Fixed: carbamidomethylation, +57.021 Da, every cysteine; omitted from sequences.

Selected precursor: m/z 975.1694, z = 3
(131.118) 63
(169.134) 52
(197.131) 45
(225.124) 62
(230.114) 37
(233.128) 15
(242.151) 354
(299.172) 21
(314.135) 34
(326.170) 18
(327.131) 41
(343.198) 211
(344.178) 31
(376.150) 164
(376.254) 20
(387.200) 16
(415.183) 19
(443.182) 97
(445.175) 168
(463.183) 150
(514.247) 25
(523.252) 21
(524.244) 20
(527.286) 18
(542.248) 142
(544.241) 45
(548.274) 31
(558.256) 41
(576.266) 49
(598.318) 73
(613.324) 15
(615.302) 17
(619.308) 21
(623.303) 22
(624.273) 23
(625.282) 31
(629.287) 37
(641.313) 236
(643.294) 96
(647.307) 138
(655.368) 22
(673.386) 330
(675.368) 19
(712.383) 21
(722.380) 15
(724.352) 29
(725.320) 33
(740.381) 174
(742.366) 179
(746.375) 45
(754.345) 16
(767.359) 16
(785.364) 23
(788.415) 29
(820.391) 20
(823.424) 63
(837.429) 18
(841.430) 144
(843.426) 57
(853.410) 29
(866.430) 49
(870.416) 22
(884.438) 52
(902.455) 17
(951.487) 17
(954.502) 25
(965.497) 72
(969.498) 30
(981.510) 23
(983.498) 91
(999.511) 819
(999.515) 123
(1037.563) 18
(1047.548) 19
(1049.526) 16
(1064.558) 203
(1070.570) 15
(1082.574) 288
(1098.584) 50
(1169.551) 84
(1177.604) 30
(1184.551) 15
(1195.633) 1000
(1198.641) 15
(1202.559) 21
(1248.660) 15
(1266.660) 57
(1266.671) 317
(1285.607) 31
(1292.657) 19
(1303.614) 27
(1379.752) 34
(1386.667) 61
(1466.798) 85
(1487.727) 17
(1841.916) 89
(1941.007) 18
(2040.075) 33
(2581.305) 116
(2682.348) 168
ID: IQTPTDEVVVPYDSLAPVPNDPAETKK, probability 0.99
Modifications: none | Molecular formula: C130H207N31O45 | Explained intensity: 71% | Cleavages seen: 16 of 26 | Protein: UTP--glucose-1-phosphate uridylyltransferase (E5676_scaffold451G001650, A0A5D3BPF1) | Organism: Cucumis melo | Measured neutral mass: 2922.486 Da
Peak identities: y3 at 376.254, y6 at 673.386, y7 at 788.415, y8 at 902.455, y9 at 999.511, y10 at 1098.584, y11 at 1195.633, y11(2+) at 598.318, y12 at 1266.671, y13 at 1379.752, y14 at 1466.798, y17 at 1841.916, y18 at 1941.007, y19 at 2040.075, y24 at 2581.305, y25 at 2682.348, b2 at 242.151, b3 at 343.198, b7 at 785.364, b8 at 884.438, b9 at 983.498, b10 at 1082.574, y6-H2O at 655.368, y9-H2O at 981.510, y11-H2O at 1177.604, y12-H2O at 1248.660, b2-NH3 at 225.124, b3-NH3 at 326.170, b7-H2O at 767.359, b8-H2O at 866.430, b9-H2O at 965.497, b10-H2O at 1064.558, parent-NH3(3+) at 969.498, int(QT) at 230.114, int(PTD) at 314.135, int(PND) at 327.131, int(PYD) at 376.150, int(TPTD) at 415.183, int(PYDS) at 463.183, int(PVPND) at 523.252, int(PAETK) at 527.286, int(PTDEV) at 542.248, int(PYDSL) at 576.266, int(PTDEVV) at 641.313, int(PYDSLA) at 647.307

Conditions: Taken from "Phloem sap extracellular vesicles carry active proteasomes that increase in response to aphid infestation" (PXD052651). Organism(s): Cucumis melo var. momordica. Recorded for this sample: material: phloem sap extracellular vesicles. Digestion of the proteins employed trypsin. Analysis was carried out on TripleTOF 5600.